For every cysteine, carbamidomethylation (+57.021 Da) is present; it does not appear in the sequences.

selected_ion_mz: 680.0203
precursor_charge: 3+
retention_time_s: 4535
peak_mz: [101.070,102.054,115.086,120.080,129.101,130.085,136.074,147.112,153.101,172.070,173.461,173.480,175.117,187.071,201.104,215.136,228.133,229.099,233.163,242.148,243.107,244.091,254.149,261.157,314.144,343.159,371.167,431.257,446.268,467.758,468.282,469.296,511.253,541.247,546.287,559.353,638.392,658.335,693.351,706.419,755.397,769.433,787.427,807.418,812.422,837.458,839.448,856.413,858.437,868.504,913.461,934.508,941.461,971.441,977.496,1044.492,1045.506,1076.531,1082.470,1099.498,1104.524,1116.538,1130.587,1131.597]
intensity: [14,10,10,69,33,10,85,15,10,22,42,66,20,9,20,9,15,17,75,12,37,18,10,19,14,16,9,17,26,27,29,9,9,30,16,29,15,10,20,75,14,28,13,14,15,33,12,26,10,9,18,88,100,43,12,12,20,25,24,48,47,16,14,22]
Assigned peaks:
175.12	y1+
446.27	y4+
559.35	y5+
706.42	y6+
837.46	y7+
934.51	y8+
467.76	y8++
755.40	b6+
812.42	b7+
941.46	b8+
1104.52	b9+
913.46	a8+
1076.53	a9+
102.05	imm E
120.08	imm F
136.07	imm Y
Rank 1: LRENLEGEYPMFLATVR
How sure: 99%
Molecular formula: C91H144N24O27S
Theoretical neutral mass: 2037.0353 Da
Precursor error: +1.8 ppm
Share of listed intensity explained: 41%
Bond coverage: 9 of 16
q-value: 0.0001
Order taken from the database: L1-E6, A14-V16
Likely co-fragmented peptide: FLQDYFDGNLK (2+, m/z 680.33): y1+ 147.11, b2+ 261.16, y4+ 431.26, y5+ 546.29, y6+ 693.35, y7+ 856.41, y8+ 971.44, y9+ 1099.50

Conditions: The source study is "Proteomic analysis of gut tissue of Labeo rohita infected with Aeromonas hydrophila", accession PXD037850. Origin (species): Labeo rohita. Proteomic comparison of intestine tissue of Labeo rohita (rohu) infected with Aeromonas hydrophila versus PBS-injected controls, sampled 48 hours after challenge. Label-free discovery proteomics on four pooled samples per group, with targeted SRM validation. Protease for the digest: trypsin. Instrument: Orbitrap Fusion (fragmentation by HCD).